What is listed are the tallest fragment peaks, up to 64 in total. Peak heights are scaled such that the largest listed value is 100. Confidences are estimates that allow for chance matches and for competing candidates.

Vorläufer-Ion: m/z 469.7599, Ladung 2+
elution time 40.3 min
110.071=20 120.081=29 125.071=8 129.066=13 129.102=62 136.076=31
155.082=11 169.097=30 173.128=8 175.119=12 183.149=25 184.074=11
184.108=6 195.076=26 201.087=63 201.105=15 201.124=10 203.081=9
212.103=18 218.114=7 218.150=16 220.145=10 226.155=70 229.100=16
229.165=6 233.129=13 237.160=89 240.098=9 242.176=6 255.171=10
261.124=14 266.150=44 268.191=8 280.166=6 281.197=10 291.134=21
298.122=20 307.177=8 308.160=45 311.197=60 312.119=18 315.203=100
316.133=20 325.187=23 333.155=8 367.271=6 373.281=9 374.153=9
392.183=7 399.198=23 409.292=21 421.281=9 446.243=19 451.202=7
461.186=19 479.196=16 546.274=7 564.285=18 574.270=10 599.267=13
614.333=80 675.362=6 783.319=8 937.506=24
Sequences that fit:
- NPIPAMPKA - 0.99
Mods: none
Elemental formula: C42H71N11O11S
Monoisotopic mass: 937.5055 Da
Precursor mass error: -0.3 ppm
Share of listed intensity explained: 26%
Bonds covered: 5 of 8
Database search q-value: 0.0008
Source protein: Ras GTPase-activating protein nGAP (RASAL2, Q9UJF2)
Residues: 790-798
Order not fixed by the main ion series: N1-P2, P4-A5, K8-A9
Interpreted peaks:
218.150,y2
315.203,y3
446.243,y4
614.333,y6
212.103,b2
325.187,b3
201.124,y2-NH3
195.076,b2-NH3
307.177,b3-H2O
308.160,b3-NH3
184.108,a2

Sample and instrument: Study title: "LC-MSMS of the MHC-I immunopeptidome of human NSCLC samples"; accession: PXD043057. Sample source (organism): Homo sapiens. Conditions of this sample: material: lung tumor tissue; clinical group: non-small cell lung carcinoma; extract: MHC class I immunoprecipitation (W6/32), eluted peptides. Measurement was carried out with no protease digestion. Run on orbitrap.